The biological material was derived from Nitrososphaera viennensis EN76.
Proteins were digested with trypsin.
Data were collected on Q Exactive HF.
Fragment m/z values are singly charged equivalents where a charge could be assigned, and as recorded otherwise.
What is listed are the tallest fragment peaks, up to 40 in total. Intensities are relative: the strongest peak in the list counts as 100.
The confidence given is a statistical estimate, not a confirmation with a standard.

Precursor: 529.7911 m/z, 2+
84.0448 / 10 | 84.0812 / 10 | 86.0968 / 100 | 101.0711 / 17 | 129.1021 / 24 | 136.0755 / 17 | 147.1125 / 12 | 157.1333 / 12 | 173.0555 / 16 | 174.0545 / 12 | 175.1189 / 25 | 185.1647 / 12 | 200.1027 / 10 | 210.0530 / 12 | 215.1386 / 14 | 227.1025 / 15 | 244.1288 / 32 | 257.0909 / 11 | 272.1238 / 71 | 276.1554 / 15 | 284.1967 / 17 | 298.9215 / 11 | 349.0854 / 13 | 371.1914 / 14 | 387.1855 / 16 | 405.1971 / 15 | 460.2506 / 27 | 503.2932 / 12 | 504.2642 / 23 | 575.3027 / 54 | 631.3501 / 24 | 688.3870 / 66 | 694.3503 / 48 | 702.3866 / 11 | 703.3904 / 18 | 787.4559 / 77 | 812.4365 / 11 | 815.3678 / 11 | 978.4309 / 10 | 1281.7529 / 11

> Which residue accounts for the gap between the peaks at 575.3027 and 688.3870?
Difference 113.0843, in line with leucine or isoleucine (L/I) (residue mass 113.0841).

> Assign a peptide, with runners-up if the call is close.
DGVVLAVEEK (0.99)

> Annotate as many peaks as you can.
84.04 E-H2O immonium, 84.08 K-NH3 immonium, 86.10 L/I immonium, 129.10 y1-H2O, 147.11 y1, 173.06 b2, 244.13 a3, 272.12 b3, 276.16 y2, 284.20 int(VLA), 371.19 b4, 387.19 y3-H2O, 405.20 y3, 504.26 y4, 575.30 y5, 688.39 y6, 787.46 y7

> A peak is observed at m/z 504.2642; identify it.
For m/z 504.2642, the assignment is y4: the last 4 residues (VEEK), charge 1+.

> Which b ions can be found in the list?
b2, b3 and b4.

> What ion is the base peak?
The identity of the m/z 86.0968 peak is L/I immonium: the immonium ion of leucine or isoleucine.

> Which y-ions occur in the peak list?
y1, y2, y3, y4, y5, y6 and y7.